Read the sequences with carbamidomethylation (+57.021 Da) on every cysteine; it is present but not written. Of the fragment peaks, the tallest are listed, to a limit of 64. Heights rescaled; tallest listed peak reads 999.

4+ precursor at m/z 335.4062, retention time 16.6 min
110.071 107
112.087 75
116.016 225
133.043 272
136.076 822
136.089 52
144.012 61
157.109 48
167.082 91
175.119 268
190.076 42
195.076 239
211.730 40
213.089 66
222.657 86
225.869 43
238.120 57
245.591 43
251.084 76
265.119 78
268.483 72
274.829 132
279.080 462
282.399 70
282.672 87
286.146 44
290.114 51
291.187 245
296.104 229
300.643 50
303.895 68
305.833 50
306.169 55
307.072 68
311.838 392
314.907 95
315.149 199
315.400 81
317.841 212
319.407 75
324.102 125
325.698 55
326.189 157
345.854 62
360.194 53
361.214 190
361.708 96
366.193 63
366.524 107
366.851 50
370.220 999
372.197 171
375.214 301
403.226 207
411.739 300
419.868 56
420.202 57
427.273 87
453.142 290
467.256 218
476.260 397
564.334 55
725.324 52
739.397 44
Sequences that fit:
* CYEM(+15.99)ASHLRR [high, 99%]
Elemental formula: C54H87N19O17S2 | Mass error: -0.9 ppm | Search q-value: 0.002 | Observed mass: 1337.596 Da | Residues the ladder does not order: C1-Y2, A5-S6, L8-R9
Peak assignments:
110.071 107 imm. H
112.087 75 imm. R-NH3
116.016 225 ?
133.043 272 a1
136.076 822 imm. Y
136.089 52 ?
144.012 61 ?
157.109 48 y1-H2O
167.082 91 ?
175.119 268 y1
190.076 42 ?
195.076 239 ?
211.730 40 ?
213.089 66 ?
222.657 86 y3 2+
225.869 43 ?
238.120 57 ?
245.591 43 ?
251.084 76 ?
265.119 78 ?
268.483 72 ?
274.829 132 ?
279.080 462 ?
282.399 70 ?
282.672 87 y4-NH3 2+
286.146 44 ?
290.114 51 ?
291.187 245 y4 2+
296.104 229 a2
300.643 50 ?
303.895 68 ?
305.833 50 ?
306.169 55 ?
307.072 68 ?
311.838 392 ?
314.907 95 ?
315.149 199 ?
315.400 81 ?
317.841 212 ?
319.407 75 parent-CH4SO 4+
324.102 125 b2
325.698 55 y5-H2O 2+
326.189 157 y5-NH3 2+
345.854 62 ?
360.194 53 ?
361.214 190 y6-H2O 2+
361.708 96 y6-NH3 2+
366.193 63 ?
366.524 107 ?
366.851 50 ?
370.220 999 y6 2+
372.197 171 ?
375.214 301 ?
403.226 207 ?
411.739 300 ?
419.868 56 ?
420.202 57 ?
427.273 87 y3-NH3
453.142 290 b3
467.256 218 ?
476.260 397 ?
564.334 55 y4-NH3
725.324 52 ?
739.397 44 ?

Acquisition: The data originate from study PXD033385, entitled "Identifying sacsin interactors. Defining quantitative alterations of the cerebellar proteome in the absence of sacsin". Species listed for the study: Homo sapiens and Mus musculus. The sample: strain: C57BL/6; material: cerebellum; genotype: Sacs knockout; extract: whole tissue lysate (8 M urea); method: Orbitrap Exploris 480. Peptides were generated by digestion with trypsin. MS2 fragmentation method: HCD.